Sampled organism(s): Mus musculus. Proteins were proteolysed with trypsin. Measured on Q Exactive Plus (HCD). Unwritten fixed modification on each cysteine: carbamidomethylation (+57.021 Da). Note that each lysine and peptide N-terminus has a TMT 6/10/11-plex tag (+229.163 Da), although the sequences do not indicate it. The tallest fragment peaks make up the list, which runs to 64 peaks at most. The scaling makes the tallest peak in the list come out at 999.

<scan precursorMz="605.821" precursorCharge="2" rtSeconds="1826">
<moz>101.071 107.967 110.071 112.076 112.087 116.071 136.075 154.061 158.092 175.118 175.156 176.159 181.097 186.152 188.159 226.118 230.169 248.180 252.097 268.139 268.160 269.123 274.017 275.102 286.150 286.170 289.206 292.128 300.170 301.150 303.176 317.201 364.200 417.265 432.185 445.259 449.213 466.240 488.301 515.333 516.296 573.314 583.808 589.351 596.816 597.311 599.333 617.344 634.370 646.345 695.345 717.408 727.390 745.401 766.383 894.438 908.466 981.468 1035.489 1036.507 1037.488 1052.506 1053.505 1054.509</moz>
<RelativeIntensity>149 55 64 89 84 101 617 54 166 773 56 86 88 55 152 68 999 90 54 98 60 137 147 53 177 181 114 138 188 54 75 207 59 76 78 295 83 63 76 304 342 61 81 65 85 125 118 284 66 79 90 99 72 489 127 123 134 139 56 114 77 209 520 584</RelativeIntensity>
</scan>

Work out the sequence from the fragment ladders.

For the precursor at m/z 605.821 in charge state 2+, the neutral mass is 1209.627 Da.

y ladder, read from the C-terminal end, beginning with water plus a proton (19.018):
y1 175.118: +156.100 = R
y2 303.176: +128.058 = Q
y3 466.240: +163.064 = Y
y5 695.345: +229.105 = possibly Q + T
y6 766.383: +71.038 = A
y7 894.438: +128.055 = Q
MH+ exceeds the last y ion by 316.20, corresponding to S with the terminal +229.16

Reading the b ions from the N-terminus, with a proton (1.007) as the start:
b1 317.201: +316.194 = S with the terminal +229.16
b2 445.259: +128.058 = Q
b3 516.296: +71.037 = A
b4 617.344: +101.048 = T
b5 745.401: +128.057 = Q
b6 908.466: +163.065 = Y
Beyond the last b ion, up to the whole peptide (MH+, less water): 284.16 = possibly Q + R

For the matched peptide, SQATQYQR, the calculated mass is 1209.630 Da.

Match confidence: 0.99
What each peak is:
101.071  imm Q
112.087  imm R-NH3
136.075  imm Y
158.092  y1-NH3
175.118  y1
230.169  cleaved tag
286.150  y2-NH3
289.206  a1
292.128  internal-QY
301.150  internal-QAT
303.176  y2
317.201  b1
417.265  a2
445.259  b2
449.213  y3-NH3
466.240  y3
488.301  a3
516.296  b3
589.351  a4
596.816  prec-H2O++
597.311  prec-NH3++
599.333  b4-H2O
617.344  b4
695.345  y5
717.408  a5
727.390  b5-H2O
745.401  b5
766.383  y6
894.438  y7
908.466  b6